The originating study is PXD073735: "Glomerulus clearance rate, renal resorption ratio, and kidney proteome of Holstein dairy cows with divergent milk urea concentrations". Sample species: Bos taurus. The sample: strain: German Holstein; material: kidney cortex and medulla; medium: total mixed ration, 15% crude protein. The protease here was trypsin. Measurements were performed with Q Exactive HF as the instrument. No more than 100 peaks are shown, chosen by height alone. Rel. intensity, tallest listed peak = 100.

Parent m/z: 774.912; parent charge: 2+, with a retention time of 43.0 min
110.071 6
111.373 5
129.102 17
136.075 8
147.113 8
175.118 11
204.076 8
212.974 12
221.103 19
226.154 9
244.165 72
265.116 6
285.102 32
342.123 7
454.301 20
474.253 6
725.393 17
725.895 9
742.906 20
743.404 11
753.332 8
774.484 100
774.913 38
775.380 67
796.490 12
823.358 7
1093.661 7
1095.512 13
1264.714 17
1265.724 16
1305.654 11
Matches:
#1 M[+15.9949]HGGGPTVTAGLPLPK, 90%
Modified residues: oxidation on M1; Bond coverage: 7 of 15; Source protein: C-1-tetrahydrofolate synthase, cytoplasmic (MTHFD1, A4FUD0); Precursor neutral mass: 1547.809 Da
Assigned peaks:
244.165 → y2
774.913 → prec++
285.102 → b2
454.301 → y4
221.103 → b2-CH4SO
129.102 → y1-H2O
1264.714 → y14
1265.724 → y14 isotope
1095.512 → b12
796.490 → y8
1305.654 → b14
226.154 → y2-H2O
753.332 → b8
147.113 → y1
1093.661 → y11
342.123 → b3
110.071 → immonium H